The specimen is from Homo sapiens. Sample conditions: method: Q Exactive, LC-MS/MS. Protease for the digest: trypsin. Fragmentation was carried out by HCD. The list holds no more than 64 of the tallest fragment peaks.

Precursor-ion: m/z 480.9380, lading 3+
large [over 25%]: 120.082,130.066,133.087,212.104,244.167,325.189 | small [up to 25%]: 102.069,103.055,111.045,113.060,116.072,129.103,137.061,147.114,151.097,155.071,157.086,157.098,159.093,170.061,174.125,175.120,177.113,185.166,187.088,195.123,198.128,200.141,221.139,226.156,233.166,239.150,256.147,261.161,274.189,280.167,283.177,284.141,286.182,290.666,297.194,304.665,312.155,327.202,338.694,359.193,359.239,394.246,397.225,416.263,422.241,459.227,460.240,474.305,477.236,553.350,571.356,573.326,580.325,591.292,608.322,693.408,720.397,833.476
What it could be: {"PNIPWLFLTDPK": 0.99}
Monoisotopic mass: 1439.7813 Da | Intensity explained: 61% | Cleavages seen: 10 of 11 | Protein: Flavin-containing monooxygenase 3 (FMO3, P31513) | Observed mass: 1439.792 Da | Order not fixed by the main ion series: P1-N2
Marked peaks:
147.114: y1+
244.167: y2+
359.193: y3+
460.240: y4+
573.326: y5+
720.397: y6+
833.476: y7+
212.104: b2+
325.189: b3+
422.241: b4+
608.322: b5+
129.103: y1-H2O+
226.156: y2-H2O+
591.292: b5-NH3+
297.194: a3+
394.246: a4+
580.325: a5+
233.166: internal LF-CO
256.147: internal PW-CO
261.161: internal LF
284.141: internal PW
397.225: internal IPW
477.236: internal FLTD
120.082: F immonium
159.093: W immonium